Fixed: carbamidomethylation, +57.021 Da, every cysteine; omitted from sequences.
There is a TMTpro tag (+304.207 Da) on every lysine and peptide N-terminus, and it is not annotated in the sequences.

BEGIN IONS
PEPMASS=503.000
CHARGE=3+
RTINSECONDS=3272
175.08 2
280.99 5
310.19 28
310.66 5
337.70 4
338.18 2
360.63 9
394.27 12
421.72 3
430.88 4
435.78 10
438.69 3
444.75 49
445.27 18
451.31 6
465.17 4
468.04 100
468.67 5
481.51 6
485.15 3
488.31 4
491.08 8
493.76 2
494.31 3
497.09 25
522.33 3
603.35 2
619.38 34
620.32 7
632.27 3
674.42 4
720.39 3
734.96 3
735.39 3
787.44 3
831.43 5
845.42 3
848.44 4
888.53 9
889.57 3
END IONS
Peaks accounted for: 337.70 [b4++], 360.63 [y4++], 394.27 [b5++], 451.31 [y1], 488.31 [y7++], 497.09 [p-H2O+++], 603.35 [b3], 674.42 [b4], 720.39 [y4], 787.44 [b5]
Ranked matches:
1. QVAALGLVK	0.80
Measured neutral mass: 1505.978 Da

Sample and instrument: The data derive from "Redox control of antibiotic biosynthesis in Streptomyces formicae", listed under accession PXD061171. Sample origin: Streptomyces formicae. Peptides were produced with trypsin as the protease. The mass spectrometer used was Orbitrap Eclipse, with CID as the fragmentation method. Fragment masses are of low resolution, good to about 0.5 m/z.